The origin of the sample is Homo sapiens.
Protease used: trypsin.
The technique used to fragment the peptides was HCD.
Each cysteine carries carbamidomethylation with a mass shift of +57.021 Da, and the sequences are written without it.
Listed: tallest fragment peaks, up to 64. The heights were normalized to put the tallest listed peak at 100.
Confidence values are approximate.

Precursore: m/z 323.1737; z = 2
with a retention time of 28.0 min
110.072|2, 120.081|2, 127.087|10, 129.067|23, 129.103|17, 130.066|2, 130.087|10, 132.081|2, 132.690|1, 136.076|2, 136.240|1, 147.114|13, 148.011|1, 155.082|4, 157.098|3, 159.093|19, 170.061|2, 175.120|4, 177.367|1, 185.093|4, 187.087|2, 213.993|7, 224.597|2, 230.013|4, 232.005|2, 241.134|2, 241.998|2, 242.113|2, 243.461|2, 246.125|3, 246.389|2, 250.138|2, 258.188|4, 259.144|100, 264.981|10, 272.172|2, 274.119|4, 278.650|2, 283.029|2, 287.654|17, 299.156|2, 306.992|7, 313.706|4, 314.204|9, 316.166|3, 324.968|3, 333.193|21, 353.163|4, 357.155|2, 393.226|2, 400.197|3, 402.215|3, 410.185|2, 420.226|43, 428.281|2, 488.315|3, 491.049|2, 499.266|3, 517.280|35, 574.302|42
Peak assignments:
y1 +K: 147.11
y2 +W: 333.19
y3 +S: 420.23
y4 +P: 517.28
y4++: 259.14
y5 +G: 574.30
y5++: 287.65
b2 +AG: 129.07
y1-H2O: 129.10
y1-NH3: 130.09
y2-NH3: 316.17
y3-H2O: 402.22
y4-H2O: 499.27
y4-H2O++: 250.14
y5-H2O++: 278.65
internal GP-CO: 127.09
internal GP: 155.08
internal PS-CO: 157.10
internal PS: 185.09
internal GPS: 242.11
internal SW-CO: 246.13
internal SW: 274.12
Imm-W: 159.09
Call: AGPSWK - 99%
PTMs: none; Elemental formula: C30H44N8O8; Monoisotopic mass: 644.3282 Da; Precursor mass error: +7.2 ppm; Matched intensity: 78%; Bonds covered: 5 of 5; Source protein: Protein PIMREG (PIMREG, Q9BSJ6); Protein's organism: Homo sapiens; Precursor neutral mass: 644.333 Da; Order not shown by the fragments: none